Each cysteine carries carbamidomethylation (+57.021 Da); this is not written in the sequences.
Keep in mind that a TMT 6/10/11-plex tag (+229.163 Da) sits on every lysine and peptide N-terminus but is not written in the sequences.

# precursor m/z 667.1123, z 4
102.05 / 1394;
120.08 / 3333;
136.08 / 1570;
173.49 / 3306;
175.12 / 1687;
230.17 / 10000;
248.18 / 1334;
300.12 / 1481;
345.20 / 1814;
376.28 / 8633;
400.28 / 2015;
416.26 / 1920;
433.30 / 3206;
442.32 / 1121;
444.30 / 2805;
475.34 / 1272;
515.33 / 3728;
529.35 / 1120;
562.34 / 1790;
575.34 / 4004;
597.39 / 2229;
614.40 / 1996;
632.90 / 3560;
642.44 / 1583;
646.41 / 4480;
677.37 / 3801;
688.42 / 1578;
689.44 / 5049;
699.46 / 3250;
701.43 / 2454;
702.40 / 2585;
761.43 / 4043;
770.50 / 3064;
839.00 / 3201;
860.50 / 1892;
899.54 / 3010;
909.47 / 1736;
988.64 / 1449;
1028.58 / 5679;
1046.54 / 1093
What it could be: {"TLMLNEDKPSDDFSVVLQR": "99%"}
Formula: C111[13C]8H195N27[15N]2O37S; Monoisotopic mass: 2664.4198 Da; Error: +0.1 ppm; Explained intensity: 35%; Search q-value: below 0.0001; Protein's organism: Sus scrofa; Observed mass: 2664.420 Da; Order not fixed by the main ion series: T1-L2, L4-D7, P9-D12, L17-Q18
Labelled peaks: immonium E 102.05, immonium F 120.08, y1+ 175.12, whole tag 230.17, PSD internal 300.12, y3+ 416.26, b2+ 444.30, y4+ 515.33, b3+ 575.34, y5+ 614.40, y6+ 701.43, b8++ 702.40, b12++ 909.47, b7+ 1046.54

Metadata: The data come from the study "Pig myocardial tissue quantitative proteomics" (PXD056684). The sample derives from Sus scrofa domesticus. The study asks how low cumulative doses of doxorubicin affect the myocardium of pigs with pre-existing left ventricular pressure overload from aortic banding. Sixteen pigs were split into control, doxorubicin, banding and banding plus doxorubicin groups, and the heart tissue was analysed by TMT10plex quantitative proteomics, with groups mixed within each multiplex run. The sample: strain: Large White; material: myocardial tissue. Proteins were cut into peptides with trypsin. Instrument = Orbitrap Fusion; fragmentation = HCD.